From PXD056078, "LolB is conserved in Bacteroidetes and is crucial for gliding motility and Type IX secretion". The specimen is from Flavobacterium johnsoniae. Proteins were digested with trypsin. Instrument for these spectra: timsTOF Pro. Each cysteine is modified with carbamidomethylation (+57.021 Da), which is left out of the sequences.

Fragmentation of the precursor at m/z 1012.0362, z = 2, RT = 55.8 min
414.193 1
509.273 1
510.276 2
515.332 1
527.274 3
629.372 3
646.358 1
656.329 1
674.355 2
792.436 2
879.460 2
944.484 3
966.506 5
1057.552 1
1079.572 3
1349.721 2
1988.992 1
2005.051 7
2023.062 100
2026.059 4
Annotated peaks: 515.33 y_4, 629.37 y_6 +GG, 792.44 y_7 +Y, 879.46 y_8 +S, 966.51 y_9 +S, 1079.57 y_10 +L, 1349.72 y_13 +GNV, 414.19 b_5, 527.27 b_6 +L, 674.36 b_7 +F, 944.48 b_10 +GNV, 1057.55 b_11 +L, 509.27 b_6-H2O, 656.33 b_7-H2O, 646.36 a_7, 2023.06 p
Putative IDs:
* GPSATLFGNVLSSYGGLINR	0.90
Elemental formula: C90H143N25O28
Monoisotopic mass: 2022.0534 Da
Error: +2.2 ppm
Explained intensity: 90%
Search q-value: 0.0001
Neutral mass: 2022.058 Da
Order not fixed by the main ion series: G1-T5, G8-V10, L17-R20